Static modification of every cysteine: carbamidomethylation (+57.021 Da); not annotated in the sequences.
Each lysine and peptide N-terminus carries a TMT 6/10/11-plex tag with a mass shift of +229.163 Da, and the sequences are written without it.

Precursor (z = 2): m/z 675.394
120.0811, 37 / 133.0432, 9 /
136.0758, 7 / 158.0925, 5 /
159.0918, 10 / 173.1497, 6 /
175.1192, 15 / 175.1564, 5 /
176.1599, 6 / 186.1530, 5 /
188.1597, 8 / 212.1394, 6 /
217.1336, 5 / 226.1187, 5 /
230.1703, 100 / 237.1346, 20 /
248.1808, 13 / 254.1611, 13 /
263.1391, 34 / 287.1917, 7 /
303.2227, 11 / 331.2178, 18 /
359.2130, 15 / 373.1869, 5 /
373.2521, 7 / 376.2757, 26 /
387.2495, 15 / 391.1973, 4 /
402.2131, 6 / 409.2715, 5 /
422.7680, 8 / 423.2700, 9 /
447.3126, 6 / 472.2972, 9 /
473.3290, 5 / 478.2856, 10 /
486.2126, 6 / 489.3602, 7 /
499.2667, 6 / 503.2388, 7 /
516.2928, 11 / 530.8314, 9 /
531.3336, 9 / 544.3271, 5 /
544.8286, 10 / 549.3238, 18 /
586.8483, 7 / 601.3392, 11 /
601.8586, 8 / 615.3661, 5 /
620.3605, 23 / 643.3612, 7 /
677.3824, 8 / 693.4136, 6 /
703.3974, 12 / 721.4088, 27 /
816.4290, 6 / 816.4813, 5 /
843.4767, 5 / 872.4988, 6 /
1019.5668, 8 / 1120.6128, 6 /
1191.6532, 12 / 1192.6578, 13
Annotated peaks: 263.14: y2, 516.29: y4, 872.50: y8, 1019.57: y9, 331.22: b1, 478.29: b2, 549.32: b3, 620.36: b4, 721.41: b5, 544.33: b8 2+, 402.21: y3-NH3, 499.27: y4-NH3, 703.40: b5-H2O, 816.48: b6-H2O, 303.22: a1, 693.41: a5, 391.20: int(FAAT), 120.08: immonium F, 230.17: cleaved tag
Candidate: TFAATIPRPF
Probability: 0.99
Monoisotopic mass: 1348.7706 Da
Bond coverage: 7 of 9
Neutral mass: 1348.773 Da
Order not fixed by the main ion series: P7-R8, P9-F10

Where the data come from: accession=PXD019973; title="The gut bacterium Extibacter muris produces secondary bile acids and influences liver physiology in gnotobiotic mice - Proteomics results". The sample was sourced from Mus musculus. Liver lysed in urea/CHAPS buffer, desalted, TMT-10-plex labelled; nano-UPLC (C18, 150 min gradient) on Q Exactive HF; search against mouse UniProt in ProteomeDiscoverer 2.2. Proteins were subjected to digestion with trypsin. Which instrument? Q Exactive HF.